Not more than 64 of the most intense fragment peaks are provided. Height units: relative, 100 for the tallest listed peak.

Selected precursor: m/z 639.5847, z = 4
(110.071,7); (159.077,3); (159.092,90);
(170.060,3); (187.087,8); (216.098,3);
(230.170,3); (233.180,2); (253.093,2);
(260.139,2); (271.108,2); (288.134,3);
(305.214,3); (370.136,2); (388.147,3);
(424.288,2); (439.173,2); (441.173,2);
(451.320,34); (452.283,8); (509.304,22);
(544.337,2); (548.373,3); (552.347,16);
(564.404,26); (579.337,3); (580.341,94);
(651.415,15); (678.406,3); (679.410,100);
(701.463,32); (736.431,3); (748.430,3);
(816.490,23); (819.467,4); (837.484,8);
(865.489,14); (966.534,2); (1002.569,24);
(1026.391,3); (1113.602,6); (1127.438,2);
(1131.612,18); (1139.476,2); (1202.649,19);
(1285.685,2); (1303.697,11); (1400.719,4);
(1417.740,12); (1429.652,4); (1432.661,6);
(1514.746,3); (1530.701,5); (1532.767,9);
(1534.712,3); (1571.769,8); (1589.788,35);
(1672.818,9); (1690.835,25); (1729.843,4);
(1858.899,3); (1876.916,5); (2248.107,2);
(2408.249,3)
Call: [TMTpro]-FGAVWTGDNTAEWDHLK[TMTpro] (secure, 99%)
Formula: C105[13C]14H173N25[15N]4O33; Theoretical neutral mass: 2554.3102 Da; Error: -0.2 ppm; Measured neutral mass: 2554.310 Da; Residues whose order the peaks leave open: none
Peak annotations:
m/z 451.320: y1
m/z 564.404: y2
m/z 701.463: y3
m/z 816.490: y4
m/z 1002.569: y5
m/z 1131.612: y6
m/z 1202.649: y7
m/z 1303.697: y8
m/z 1417.740: y9
m/z 1532.767: y10
m/z 1589.788: y11
m/z 1690.835: y12
m/z 1876.916: y13
m/z 452.283: b1
m/z 509.304: b2
m/z 580.341: b3
m/z 679.410: b4
m/z 865.489: b5
m/z 966.534: b6
m/z 1113.602: y6-18
m/z 1285.685: y8-18
m/z 1400.719: y9-17
m/z 1514.746: y10-18
m/z 1571.769: y11-18
m/z 1672.818: y12-18
m/z 1858.899: y13-18
m/z 424.288: a1
m/z 552.347: a3
m/z 651.415: a4
m/z 159.077: int. TG
m/z 216.098: int. NT
m/z 253.093: int. DH
m/z 260.139: int. WT-28
m/z 288.134: int. WT
m/z 388.147: int. TGDN
m/z 439.173: int. WDH
m/z 110.071: imm(H)
m/z 159.092: imm(W)
m/z 305.214: whole tag

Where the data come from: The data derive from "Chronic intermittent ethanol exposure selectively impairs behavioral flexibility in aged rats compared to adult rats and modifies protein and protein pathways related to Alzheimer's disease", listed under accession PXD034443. Species sampled: Rattus norvegicus. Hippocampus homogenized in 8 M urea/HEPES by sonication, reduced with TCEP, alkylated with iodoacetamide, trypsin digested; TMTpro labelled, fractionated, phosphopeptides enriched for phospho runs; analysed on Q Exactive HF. Conditions of this sample: material: hippocampus; time: aged (70 weeks old at start); tmt mix: ethanol gavage and water gavage rats; fraction: 6. Proteolysis: trypsin. Recorded on Q Exactive HF.